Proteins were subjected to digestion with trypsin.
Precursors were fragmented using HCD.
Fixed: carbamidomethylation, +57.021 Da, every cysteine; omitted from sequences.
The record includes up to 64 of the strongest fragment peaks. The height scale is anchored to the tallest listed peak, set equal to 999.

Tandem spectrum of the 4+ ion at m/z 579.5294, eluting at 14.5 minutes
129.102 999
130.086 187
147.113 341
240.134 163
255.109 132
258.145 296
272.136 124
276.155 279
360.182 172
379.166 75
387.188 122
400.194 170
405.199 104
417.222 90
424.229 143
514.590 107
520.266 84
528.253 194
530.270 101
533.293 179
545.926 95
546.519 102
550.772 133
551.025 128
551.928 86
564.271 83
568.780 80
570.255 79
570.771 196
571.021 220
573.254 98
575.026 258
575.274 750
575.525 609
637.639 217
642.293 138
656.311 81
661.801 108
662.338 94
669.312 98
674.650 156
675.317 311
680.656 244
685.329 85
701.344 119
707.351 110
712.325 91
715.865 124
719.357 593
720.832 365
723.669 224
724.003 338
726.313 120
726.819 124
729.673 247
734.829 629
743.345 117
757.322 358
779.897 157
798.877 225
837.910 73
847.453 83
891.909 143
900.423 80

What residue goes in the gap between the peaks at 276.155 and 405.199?
Observed difference: 129.044. Matching residue: glutamate (E). Residue mass: 129.043.

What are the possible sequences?
1) DRQQNDQNRPSEKGEKEEK (0.99)

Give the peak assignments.
  129.102 y(1)-H2O
  575.274 precursor-NH3(4+)
  734.829 b(12)(2+)
  575.525 precursor-NH3(4+) 13C
  719.357 y(6)
  757.322 b(6)
  147.113 y(1)
  724.003 b(18)(3+) 13C
  258.145 y(2)-H2O
  276.155 y(2)
  575.026 precursor-H2O(4+)
  680.656 b(17)(3+)
  798.877 b(13)(2+)
  723.669 b(18)(3+)
  637.639 b(16)(3+)
  528.253 b(4)
  130.086 y(1)-NH3
  533.293 y(4)
  360.182 y(6)(2+)
  400.194 b(3)
  779.897 y(13)(2+)
  424.229 y(7)(2+)
  891.909 b(15)(2+)
  642.293 b(5)
  550.772 y(18)(4+)
  255.109 b(2)-NH3
  551.025 y(18)(4+) 13C
  715.865 y(12)(2+)
  726.819 b(12)-NH3(2+) 13C
  272.136 b(2)
  387.188 y(3)-H2O
  726.313 b(12)-NH3(2+)
  701.344 y(6)-H2O
  707.351 y(12)-NH3(2+)
  661.801 b(11)-NH3(2+)
  405.199 y(3)
  662.338 y(5)
  551.928 b(14)(3+)
  520.266 y(13)(3+)
  847.453 y(7)
  379.166 b(6)(2+)